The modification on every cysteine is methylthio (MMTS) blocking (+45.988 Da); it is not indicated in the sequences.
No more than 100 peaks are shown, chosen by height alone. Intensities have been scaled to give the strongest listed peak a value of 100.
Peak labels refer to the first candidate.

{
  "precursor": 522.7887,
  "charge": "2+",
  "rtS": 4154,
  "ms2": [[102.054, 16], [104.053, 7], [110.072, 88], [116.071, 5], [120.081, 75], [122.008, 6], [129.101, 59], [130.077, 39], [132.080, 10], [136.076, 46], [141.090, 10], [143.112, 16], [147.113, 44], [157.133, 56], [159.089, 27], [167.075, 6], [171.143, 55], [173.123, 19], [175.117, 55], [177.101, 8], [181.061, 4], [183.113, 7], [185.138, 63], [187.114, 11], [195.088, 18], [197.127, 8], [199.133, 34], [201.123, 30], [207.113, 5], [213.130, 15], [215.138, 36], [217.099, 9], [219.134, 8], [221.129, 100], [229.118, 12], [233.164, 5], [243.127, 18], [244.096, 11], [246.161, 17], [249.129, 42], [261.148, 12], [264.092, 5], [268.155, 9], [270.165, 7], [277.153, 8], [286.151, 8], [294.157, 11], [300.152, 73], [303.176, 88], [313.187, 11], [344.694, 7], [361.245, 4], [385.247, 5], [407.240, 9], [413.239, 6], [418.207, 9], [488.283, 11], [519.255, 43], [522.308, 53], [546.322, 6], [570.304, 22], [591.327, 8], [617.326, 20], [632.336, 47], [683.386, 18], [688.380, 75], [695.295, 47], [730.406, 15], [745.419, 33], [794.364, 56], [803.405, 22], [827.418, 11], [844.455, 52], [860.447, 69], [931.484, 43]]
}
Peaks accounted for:
y1 +R 175.117
y2 +Q 303.176
y3 +D 418.207
y4 +T 519.255
y5 +L 632.336
y6 +L 745.419
y7 +D 860.447
y8 +A 931.484
b3 +LAD 300.152
b4 +L 413.239
y2-17 286.151
a2 157.133
a4 385.247
Plausible peptides:
1. LADLLTDQR (prob. 0.99)
Elemental formula: C44H77N13O16 | Monoisotopic mass: 1043.5611 Da | Cleavages seen: 8 of 8 | Protein: Delta-1-pyrroline-5-carboxylate synthase (ALDH18A1, A0A8V0X9K4) | Species: Gallus gallus

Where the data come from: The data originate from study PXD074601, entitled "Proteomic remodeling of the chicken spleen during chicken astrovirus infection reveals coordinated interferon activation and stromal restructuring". The sample was taken from Gallus gallus. The sample: strain: specific-pathogen-free White Leghorn; material: spleen; time: 4 days post-infection. Peptides were produced with trypsin as the protease. Tandem mass spectra were obtained on Q Exactive.